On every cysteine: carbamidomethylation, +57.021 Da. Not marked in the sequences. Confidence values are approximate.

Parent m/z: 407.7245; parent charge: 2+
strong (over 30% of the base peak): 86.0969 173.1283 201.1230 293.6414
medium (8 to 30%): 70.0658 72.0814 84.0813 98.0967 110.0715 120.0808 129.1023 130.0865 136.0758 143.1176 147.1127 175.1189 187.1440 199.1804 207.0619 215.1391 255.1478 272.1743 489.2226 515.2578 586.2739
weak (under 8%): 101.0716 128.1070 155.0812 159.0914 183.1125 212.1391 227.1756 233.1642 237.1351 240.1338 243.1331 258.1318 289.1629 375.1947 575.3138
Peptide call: none found

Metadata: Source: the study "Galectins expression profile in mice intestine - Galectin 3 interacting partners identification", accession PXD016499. Sample: Mus musculus. Conditions of this sample: strain: C57BL/6; material: jejunum enterocytes. The peptides come from proteins digested with trypsin. For these spectra the fragmentation method was HCD.